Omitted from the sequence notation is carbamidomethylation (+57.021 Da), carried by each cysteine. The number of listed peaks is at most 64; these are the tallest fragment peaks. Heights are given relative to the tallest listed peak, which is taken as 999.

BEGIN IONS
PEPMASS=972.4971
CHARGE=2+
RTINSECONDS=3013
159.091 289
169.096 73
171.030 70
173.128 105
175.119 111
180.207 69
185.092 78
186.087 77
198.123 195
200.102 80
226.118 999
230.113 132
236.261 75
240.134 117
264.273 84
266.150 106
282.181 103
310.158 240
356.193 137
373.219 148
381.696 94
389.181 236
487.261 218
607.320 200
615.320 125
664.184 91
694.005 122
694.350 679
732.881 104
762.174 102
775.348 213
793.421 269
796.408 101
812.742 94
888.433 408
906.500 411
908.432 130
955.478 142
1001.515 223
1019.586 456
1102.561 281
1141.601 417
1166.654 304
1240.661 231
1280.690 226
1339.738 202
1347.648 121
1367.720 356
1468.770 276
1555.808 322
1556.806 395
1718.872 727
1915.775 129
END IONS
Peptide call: PQYSTSNFILVSSFPTR [very strong, 99%]
Calculated monoisotopic mass: 1942.9789 Da
Precursor mass error: +0.4 ppm
Share of listed intensity explained: 55%
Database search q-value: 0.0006
Organism: Drosophila melanogaster
Order not fixed by the main ion series: P1-Q2, S13-F14, P15-T16
Peaks accounted for: 175.119 -> y1 | 198.123 -> a2 | 226.118 -> b2 | 356.193 -> y3-NH3 | 373.219 -> y3 | 389.181 -> b3 | 607.320 -> y5 | 694.350 -> y6 | 793.421 -> y7 | 906.500 -> y8 | 1019.586 -> y9 | 1166.654 -> y10 | 1280.690 -> y11 | 1367.720 -> y12 | 1468.770 -> y13 | 1555.808 -> y14 | 1556.806 -> y14 iso1 | 1718.872 -> y15

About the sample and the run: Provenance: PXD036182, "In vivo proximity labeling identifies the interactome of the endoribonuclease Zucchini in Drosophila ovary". The sample under study is from Drosophila melanogaster. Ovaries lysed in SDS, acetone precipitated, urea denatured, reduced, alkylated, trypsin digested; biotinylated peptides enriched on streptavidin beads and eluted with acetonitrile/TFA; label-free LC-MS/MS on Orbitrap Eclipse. Sample details: material: ovary; extract: streptavidin-enriched biotinylated peptides. Digestion protease: trypsin. Fragment spectra were generated by HCD and measured on Orbitrap Eclipse.